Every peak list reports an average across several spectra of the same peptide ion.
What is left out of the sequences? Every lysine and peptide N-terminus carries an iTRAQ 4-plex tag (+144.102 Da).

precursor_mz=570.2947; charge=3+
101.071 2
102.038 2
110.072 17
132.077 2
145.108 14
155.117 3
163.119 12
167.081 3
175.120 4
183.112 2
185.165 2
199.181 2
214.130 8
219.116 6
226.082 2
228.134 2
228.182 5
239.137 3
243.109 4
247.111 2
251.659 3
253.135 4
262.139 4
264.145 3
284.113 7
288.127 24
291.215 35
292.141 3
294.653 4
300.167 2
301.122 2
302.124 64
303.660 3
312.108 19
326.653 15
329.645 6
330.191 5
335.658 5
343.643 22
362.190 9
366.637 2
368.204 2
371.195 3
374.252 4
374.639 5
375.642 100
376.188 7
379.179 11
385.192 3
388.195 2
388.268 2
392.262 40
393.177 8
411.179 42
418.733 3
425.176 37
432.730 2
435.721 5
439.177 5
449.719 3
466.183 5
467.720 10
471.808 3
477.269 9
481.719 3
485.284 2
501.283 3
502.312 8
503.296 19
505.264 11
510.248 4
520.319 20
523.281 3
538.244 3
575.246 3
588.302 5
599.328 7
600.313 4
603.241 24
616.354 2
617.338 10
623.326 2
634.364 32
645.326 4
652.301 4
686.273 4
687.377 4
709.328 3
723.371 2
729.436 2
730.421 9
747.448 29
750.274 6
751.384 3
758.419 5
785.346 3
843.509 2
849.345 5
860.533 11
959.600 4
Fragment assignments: 291.22 -> y1 | 392.26 -> y2 | 520.32 -> y3 | 634.36 -> y4 | 747.45 -> y5 | 860.53 -> y6 | 959.60 -> y7 | 312.11 -> b1 | 466.18 -> b3 | 603.24 -> b4 | 302.12 -> b4^2 | 750.27 -> b5 | 375.64 -> b5^2 | 849.35 -> b6 | 425.18 -> b6^2 | 481.72 -> b7^2 | 374.25 -> y2-18 | 502.31 -> y3-18 | 503.30 -> y3-17 | 251.66 -> y3-18^2 | 616.35 -> y4-18 | 617.34 -> y4-17 | 729.44 -> y5-18 | 730.42 -> y5-17 | 843.51 -> y6-17 | 368.20 -> b3-98 | 505.26 -> b4-98 | 253.14 -> b4-98^2 | 652.30 -> b5-98 | 686.27 -> b5-64 | 326.65 -> b5-98^2 | 366.64 -> b5-18^2 | 785.35 -> b6-64 | 376.19 -> b6-98^2 | 432.73 -> b7-98^2 | 284.11 -> a1 | 575.25 -> a4 | 219.12 -> int. M[Oxidation]V-28 | 228.13 -> int. LN | 243.11 -> int. NQ | 247.11 -> int. M[Oxidation]V | 292.14 -> int. PGH | 439.18 -> int. PGHM[Oxidation] | 538.24 -> int. PGHM[Oxidation]V | 101.07 -> Imm-Q | 110.07 -> Imm-H | 145.11 -> intact tag
Ranking:
1. S[Phospho]PGHM[Oxidation]VILNQTK, 99%
PTMs: phosphorylation on S1 and oxidation on M5
Bond coverage: 10 of 11
Species: Mus musculus
Order taken from the database: P2-G3

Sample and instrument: Source species: Mus musculus. These are HCD spectra.